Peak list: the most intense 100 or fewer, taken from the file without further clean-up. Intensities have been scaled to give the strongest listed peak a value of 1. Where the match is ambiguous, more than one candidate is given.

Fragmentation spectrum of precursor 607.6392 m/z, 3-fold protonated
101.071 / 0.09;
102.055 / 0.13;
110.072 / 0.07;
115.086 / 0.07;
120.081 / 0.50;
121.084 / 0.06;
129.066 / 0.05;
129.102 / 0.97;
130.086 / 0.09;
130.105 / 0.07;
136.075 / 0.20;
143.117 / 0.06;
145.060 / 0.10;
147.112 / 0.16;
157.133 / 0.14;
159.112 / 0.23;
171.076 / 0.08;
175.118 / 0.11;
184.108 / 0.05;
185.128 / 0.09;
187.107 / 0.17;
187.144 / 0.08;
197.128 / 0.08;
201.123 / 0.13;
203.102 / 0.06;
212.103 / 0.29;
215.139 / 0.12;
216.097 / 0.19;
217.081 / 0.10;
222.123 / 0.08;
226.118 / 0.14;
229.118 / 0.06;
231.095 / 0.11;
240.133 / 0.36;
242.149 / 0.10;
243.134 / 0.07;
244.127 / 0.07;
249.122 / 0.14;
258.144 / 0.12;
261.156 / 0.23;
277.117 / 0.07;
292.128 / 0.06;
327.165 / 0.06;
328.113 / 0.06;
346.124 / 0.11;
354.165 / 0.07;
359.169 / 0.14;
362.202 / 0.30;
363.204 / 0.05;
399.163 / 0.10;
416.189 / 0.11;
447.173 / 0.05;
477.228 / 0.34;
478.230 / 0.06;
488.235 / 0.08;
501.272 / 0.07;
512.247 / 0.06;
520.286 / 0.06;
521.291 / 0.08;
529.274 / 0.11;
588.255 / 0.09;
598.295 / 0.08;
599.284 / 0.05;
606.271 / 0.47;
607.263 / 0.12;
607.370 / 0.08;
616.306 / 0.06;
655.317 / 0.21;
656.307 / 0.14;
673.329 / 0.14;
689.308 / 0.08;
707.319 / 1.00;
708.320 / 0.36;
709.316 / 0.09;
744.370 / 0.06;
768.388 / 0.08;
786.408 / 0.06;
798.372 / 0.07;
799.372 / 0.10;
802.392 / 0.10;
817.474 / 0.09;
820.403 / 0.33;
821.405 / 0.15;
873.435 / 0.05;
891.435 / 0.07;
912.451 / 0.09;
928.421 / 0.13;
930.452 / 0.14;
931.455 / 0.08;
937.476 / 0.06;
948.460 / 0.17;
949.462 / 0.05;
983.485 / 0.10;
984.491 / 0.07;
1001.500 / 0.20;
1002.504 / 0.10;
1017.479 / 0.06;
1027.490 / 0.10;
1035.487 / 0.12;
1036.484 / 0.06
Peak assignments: y6 at 707.32, y1-H2O at 129.10, Imm-F at 120.08, y6 iso1 at 708.32, b2-H2O at 240.13, y4 at 477.23, y7 at 820.40, y3 at 362.20, internal PN at 212.10, y2 at 261.16, b6-H2O at 655.32, b10 at 1001.50, internal TN at 216.10, y9 at 948.46, y1 at 147.11, y7 iso1 at 821.41, internal AL-CO at 157.13, b6 at 673.33, b4-H2O++ at 226.12, internal PNF at 359.17, b6-NH3 at 656.31, a1 at 102.06, internal LS at 201.12, b2 at 258.14, internal LT at 215.14, y10 at 1035.49, internal TED at 346.12, internal PNFG at 416.19, internal PNFGL at 529.27, internal TE at 231.10, b10-H2O at 983.49, internal SG at 145.06, y7-H2O at 802.39, internal GAL at 242.15, b10 iso1 at 1002.50, internal DT at 217.08, y5-H2O at 588.26, y1-NH3 at 130.09, internal AL at 185.13, internal GA-CO at 101.07, b9-H2O at 912.45, b5-H2O at 598.30, internal LT-CO at 187.14, y6-H2O at 689.31, internal LT-H2O at 197.13, y6++ at 354.17, b10-H2O iso1 at 984.49, y2-NH3 at 244.13, y8 at 891.44, y1-H2O iso1 at 130.11, y4 iso1 at 478.23, internal TE-CO at 203.10, b5 at 616.31, internal TED-H2O at 328.11, Imm-F iso1 at 121.08, y10 iso1 at 1036.48, b7 at 786.41, y10-H2O at 1017.48, b5-NH3 at 599.28, y9 iso1 at 949.46, internal TEDT at 447.17, internal PN-CO at 184.11, internal GA at 129.07, y3 iso1 at 363.20, b8 at 873.44
Sequences that fit:
1. EKPNFGLSGALTEDTNK - 0.99
Molecular formula: C78H125N21O29
Precursor error: +0.3 ppm
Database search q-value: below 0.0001
Organism: Drosophila melanogaster
Measured neutral mass: 1819.896 Da
Stretches of unproven order: E1-K2, P3-F5, T12-E13

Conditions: Material from Drosophila melanogaster was analysed. Digested with trypsin. Tandem mass spectra were obtained on Q Exactive by means of HCD fragmentation.